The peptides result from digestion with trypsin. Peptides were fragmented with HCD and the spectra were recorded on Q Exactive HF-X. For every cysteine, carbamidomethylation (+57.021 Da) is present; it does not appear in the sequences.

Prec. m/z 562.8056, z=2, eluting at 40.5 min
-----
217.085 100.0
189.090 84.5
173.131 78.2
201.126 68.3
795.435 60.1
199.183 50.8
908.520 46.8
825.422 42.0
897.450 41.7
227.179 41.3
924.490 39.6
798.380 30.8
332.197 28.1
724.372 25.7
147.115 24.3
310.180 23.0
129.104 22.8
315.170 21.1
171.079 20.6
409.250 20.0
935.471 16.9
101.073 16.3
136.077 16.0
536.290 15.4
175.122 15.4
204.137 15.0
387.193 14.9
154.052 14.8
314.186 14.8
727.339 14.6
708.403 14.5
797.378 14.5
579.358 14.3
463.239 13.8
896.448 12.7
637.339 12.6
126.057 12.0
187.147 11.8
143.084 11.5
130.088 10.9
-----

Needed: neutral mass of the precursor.
1123.597 Da = 2 × (m/z − 1.00728).

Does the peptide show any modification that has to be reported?
No, nothing to report.

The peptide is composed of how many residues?
10 residues in total.

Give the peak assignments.
129.10 → y1-H2O
130.09 → y1-NH3
136.08 → immonium Y
147.12 → y1
189.09 → a2
217.09 → b2
310.18 → y2
387.19 → SEAV internal
409.25 → y3
579.36 → y5
708.40 → y6
795.44 → y7
908.52 → y8

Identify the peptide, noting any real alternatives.
SELSEAVVYK
Confidence: 99%
Alternative assignments: none close

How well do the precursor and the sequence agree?
The computed m/z is 562.7953; the error is therefore +18.3 ppm.

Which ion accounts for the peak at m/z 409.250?
The peak at m/z 409.250 comes from y3, that is, the last 3 residues (VYK), charge 1+.

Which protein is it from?
Single-stranded-DNA-specific exonuclease RecJ (recJ, A0AAW9JRD0, Carnobacterium maltaromaticum), residues 735 to 744.